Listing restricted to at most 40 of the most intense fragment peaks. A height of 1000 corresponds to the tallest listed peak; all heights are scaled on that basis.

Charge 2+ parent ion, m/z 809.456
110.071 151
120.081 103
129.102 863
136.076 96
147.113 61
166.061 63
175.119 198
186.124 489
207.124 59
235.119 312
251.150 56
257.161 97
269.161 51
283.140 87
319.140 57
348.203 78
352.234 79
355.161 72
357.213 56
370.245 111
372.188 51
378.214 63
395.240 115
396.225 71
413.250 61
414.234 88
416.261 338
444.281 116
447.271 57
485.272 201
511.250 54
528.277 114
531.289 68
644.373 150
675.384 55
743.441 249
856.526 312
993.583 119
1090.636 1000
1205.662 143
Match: [+43.0058]-AGKLDPHLVLDQLR (99%)
Mods: carbamylation on the N-terminus
Formula: C71H120N22O21
Matched intensity: 68%
Precursor neutral mass: 1616.897 Da
Order taken from the database: A1-L4, Q12-L13
Peak labels: 175.12 is y1 | 416.26 is y3 | 531.29 is y4 | 644.37 is y5 | 743.44 is y6 | 856.53 is y7 | 993.58 is y8 | 1090.64 is y9 | 1205.66 is y10 | 413.25 is b4 | 528.28 is b5 | 283.14 is b3-17 | 395.24 is b4-18 | 396.23 is b4-17 | 511.25 is b5-17 | 186.12 is internal GK | 207.12 is internal PH-28 | 235.12 is internal PH | 251.15 is internal HL | 348.20 is internal PHL | 357.21 is internal KLD | 414.23 is internal GKLD | 447.27 is internal PHLV | 675.38 is internal PHLVLD | 110.07 is immonium H

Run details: Sampled organism(s): Homo sapiens. The sample: clinical group: histologically normal; time: adult; material: monocytes; extract: basic reversed-phase peptide fractionation; method: basic reversed-phase fractionation, LTQ Orbitrap Velos; fraction: 20. Digested with trypsin. The fragments were produced by HCD.